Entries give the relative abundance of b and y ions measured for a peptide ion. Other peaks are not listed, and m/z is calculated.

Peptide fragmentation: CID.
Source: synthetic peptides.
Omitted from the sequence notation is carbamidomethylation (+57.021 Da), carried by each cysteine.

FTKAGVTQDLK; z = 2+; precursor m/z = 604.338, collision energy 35
[
249.123 : 6 (b2),
260.197 : 55 (y2),
375.224 : 9 (y3),
377.218 : 13 (b3),
448.255 : 39 (b4),
480.280 : 70 (y9^2),
503.282 : 6 (y4),
505.277 : 4 (b5),
531.285 : 21 (b10^2),
703.398 : 10 (y6),
705.393 : 3 (b7),
760.420 : 91 (y7),
831.457 : 100 (y8),
833.452 : 5 (b8),
948.479 : 91 (b9),
959.552 : 23 (y9),
1060.600 : 6 (y10),
1061.563 : 16 (b10)
]

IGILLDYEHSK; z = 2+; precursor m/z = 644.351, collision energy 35
[
234.145 : 5 (y2),
284.197 : 26 (b3),
371.204 : 8 (y3),
389.672 : 2 (y6^2),
397.281 : 28 (b4),
446.214 : 4 (y7^2),
500.246 : 11 (y4),
502.756 : 23 (y8^2),
510.365 : 14 (b5),
527.782 : 3 (b9^2),
559.298 : 32 (y9^2),
571.298 : 5 (b10^2),
587.809 : 40 (y10^2),
625.392 : 23 (b6),
663.310 : 36 (y5),
778.337 : 93 (y6),
788.455 : 7 (b7),
891.421 : 100 (y7),
917.498 : 4 (b8),
1004.505 : 50 (y8),
1054.557 : 14 (b9),
1117.589 : 3 (y9),
1141.589 : 5 (b10),
1174.610 : 4 (y10)
]

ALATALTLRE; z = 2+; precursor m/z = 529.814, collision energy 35
[
185.128 : 6 (b2),
256.166 : 5 (b3),
304.162 : 13 (y2),
357.213 : 7 (b4),
417.246 : 18 (y3),
428.250 : 23 (b5),
437.753 : 6 (y8^2),
456.287 : 100 (b9^2),
494.295 : 2 (y9^2),
518.293 : 30 (y4),
541.334 : 12 (b6),
631.377 : 38 (y5),
642.382 : 9 (b7),
702.414 : 18 (y6),
755.466 : 5 (b8),
803.462 : 16 (y7),
874.499 : 21 (y8),
911.567 : 38 (b9)
]

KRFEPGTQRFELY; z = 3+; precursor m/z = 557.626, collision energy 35
[
182.081 : 8 (y1),
295.165 : 4 (y2),
408.722 : 3 (b7^2),
472.751 : 1 (b8^2),
624.336 : 3 (b10^2),
688.857 : 38 (b11^2),
715.389 : 2 (b6),
727.377 : 3 (y5),
745.399 : 100 (b12^2),
855.436 : 3 (y6)
]

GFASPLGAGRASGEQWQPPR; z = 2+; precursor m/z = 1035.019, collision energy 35
[
363.166 : 3 (b4),
369.224 : 58 (y3),
457.746 : 2 (b10^2),
460.219 : 3 (b5),
497.283 : 16 (y4),
536.780 : 4 (b12^2),
565.291 : 2 (b13^2),
573.303 : 4 (b6),
578.281 : 2 (y10^2),
629.812 : 5 (b14^2),
630.325 : 2 (b7),
656.331 : 6 (y11^2),
683.362 : 27 (y5),
684.842 : 14 (y12^2),
693.842 : 4 (b15^2),
701.362 : 7 (b8),
720.361 : 58 (y13^2),
748.871 : 18 (y14^2),
758.383 : 2 (b9),
805.413 : 3 (y15^2),
811.421 : 100 (y6),
850.911 : 5 (b17^2),
853.940 : 48 (y16^2),
897.456 : 33 (y17^2),
899.437 : 3 (b18^2),
914.484 : 29 (b10),
932.974 : 12 (y18^2),
940.464 : 7 (y7),
947.963 : 6 (b19^2),
985.521 : 11 (b11),
997.485 : 29 (y8),
1006.508 : 9 (y19^2),
1072.553 : 7 (b12),
1084.517 : 40 (y9),
1129.575 : 13 (b13),
1155.554 : 63 (y10),
1258.617 : 90 (b14),
1311.655 : 3 (y11),
1368.677 : 4 (y12),
1386.676 : 17 (b15),
1439.714 : 9 (y13),
1496.735 : 3 (y14),
1572.755 : 16 (b16),
1700.814 : 98 (b17),
1797.867 : 2 (b18),
1894.919 : 8 (b19)
]

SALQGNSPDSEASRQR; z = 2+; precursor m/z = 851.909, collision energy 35
[
272.160 : 1 (b3),
303.178 : 2 (y2),
400.219 : 3 (b4),
457.241 : 2 (b5),
459.279 : 1 (y3),
523.255 : 3 (y9^2),
546.311 : 2 (y4),
566.771 : 4 (y10^2),
571.283 : 2 (b6),
617.348 : 12 (y5),
623.792 : 4 (y11^2),
652.303 : 6 (y12^2),
658.315 : 8 (b7),
716.332 : 2 (y13^2),
746.390 : 2 (y6),
755.368 : 3 (b8),
772.874 : 13 (y14^2),
808.393 : 3 (y15^2),
833.422 : 100 (y7),
870.395 : 8 (b9),
948.449 : 1 (y8),
1045.502 : 4 (y9),
1086.470 : 2 (b11),
1132.534 : 1 (y10),
1157.507 : 2 (b12),
1244.539 : 2 (b13),
1400.640 : 4 (b14),
1528.699 : 7 (b15)
]

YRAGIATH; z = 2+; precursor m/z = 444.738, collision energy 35
[
156.077 : 57 (y1),
221.126 : 3 (y4^2),
249.637 : 2 (y5^2),
257.124 : 16 (y2),
285.156 : 1 (y6^2),
320.172 : 7 (b2),
328.162 : 9 (y3),
363.206 : 5 (y7^2),
367.203 : 8 (b7^2),
391.209 : 9 (b3),
498.267 : 2 (y5),
561.314 : 12 (b5),
569.304 : 8 (y6),
632.352 : 31 (b6),
733.399 : 100 (b7)
]

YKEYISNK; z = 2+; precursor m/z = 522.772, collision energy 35
[
261.156 : 3 (y2),
292.166 : 27 (b2),
292.639 : 4 (b4^2),
312.671 : 2 (y5^2),
348.188 : 13 (y3),
349.181 : 2 (b5^2),
421.208 : 18 (b3),
441.240 : 20 (y7^2),
449.719 : 4 (b7^2),
461.272 : 11 (y4),
584.271 : 5 (b4),
624.335 : 31 (y5),
697.356 : 11 (b5),
753.378 : 100 (y6),
784.388 : 3 (b6),
881.473 : 5 (y7),
898.430 : 7 (b7)
]

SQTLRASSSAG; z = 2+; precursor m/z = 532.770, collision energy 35
[
216.098 : 18 (b2),
234.108 : 6 (y3),
317.146 : 5 (b3),
321.140 : 12 (y4),
372.704 : 1 (b7^2),
408.173 : 7 (y5),
416.220 : 5 (b8^2),
425.225 : 2 (y9^2),
430.230 : 7 (b4),
459.736 : 28 (b9^2),
479.210 : 11 (y6),
489.254 : 2 (y10^2),
495.254 : 100 (b10^2),
586.331 : 14 (b5),
635.311 : 14 (y7),
657.368 : 13 (b6),
744.400 : 38 (b7),
748.395 : 16 (y8),
831.432 : 26 (b8),
849.442 : 58 (y9),
918.464 : 21 (b9)
]

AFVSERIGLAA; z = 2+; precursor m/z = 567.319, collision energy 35
[
161.092 : 2 (y2),
219.113 : 17 (b2),
274.176 : 5 (y3),
318.181 : 11 (b3),
331.198 : 5 (y4),
345.682 : 1 (b6^2),
365.216 : 2 (y7^2),
402.224 : 2 (b7^2),
405.213 : 5 (b4),
408.732 : 2 (y8^2),
430.735 : 4 (b8^2),
444.282 : 18 (y5),
458.267 : 43 (y9^2),
487.277 : 32 (b9^2),
522.795 : 100 (b10^2),
531.801 : 22 (y10^2),
534.256 : 8 (b5),
600.383 : 13 (y6),
690.357 : 16 (b6),
729.425 : 14 (y7),
803.441 : 24 (b7),
816.457 : 53 (y8),
860.462 : 13 (b8),
915.526 : 45 (y9),
973.547 : 37 (b9)
]

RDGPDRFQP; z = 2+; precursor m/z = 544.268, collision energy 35
[
213.608 : 10 (b4^2),
271.122 : 1 (b5^2),
272.135 : 67 (b2),
329.157 : 7 (b3),
349.172 : 1 (b6^2),
380.193 : 2 (y6^2),
391.198 : 2 (y3),
408.704 : 2 (y7^2),
426.210 : 12 (b4),
486.736 : 4 (b8^2),
541.237 : 1 (b5),
547.299 : 53 (y4),
662.326 : 3 (y5),
759.378 : 6 (y6),
816.400 : 100 (y7),
931.427 : 16 (y8)
]